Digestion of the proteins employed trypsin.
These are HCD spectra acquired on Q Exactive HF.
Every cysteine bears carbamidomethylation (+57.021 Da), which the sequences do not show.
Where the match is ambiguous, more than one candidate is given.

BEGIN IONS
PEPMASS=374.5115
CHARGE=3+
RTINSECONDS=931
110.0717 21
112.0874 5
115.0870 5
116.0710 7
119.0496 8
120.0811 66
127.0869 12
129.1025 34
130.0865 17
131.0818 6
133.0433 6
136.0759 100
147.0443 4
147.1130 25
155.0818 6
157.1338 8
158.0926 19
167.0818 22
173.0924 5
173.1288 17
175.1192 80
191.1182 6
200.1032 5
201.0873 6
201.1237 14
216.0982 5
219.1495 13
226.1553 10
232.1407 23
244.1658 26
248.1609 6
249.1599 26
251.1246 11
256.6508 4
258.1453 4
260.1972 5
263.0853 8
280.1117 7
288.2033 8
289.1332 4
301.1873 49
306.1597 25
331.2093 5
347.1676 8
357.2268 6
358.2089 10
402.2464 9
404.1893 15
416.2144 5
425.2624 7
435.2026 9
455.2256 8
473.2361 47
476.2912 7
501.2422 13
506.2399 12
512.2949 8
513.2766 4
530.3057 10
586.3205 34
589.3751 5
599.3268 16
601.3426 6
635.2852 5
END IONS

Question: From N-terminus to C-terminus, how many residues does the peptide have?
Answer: Length: 9 residues.

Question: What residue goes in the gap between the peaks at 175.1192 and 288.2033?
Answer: A gap of 113.0841 fits leucine or isoleucine (L/I), residue mass 113.0841.

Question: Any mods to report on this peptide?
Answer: No, there is none to report.

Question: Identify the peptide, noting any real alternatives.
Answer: CFSQSSHLR
Probability: 99%

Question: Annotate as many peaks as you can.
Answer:
  110.07 imm H
  112.09 imm R-17
  120.08 imm F
  133.04 a1
  158.09 y1-17
  175.12 y1
  256.65 y4^2
  280.11 a2
  288.20 y2
  425.26 y3
  512.29 y4
  599.33 y5

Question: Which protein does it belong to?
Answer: Zinc finger protein 22 (Znf22, Q9ERU3), residues 175 to 183 (other genes whose proteins hold it: 1).

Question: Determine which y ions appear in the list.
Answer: y1, y2, y3, y4 and y5.

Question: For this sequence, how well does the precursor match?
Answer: The computed m/z is 374.5101; the error is therefore +3.8 ppm.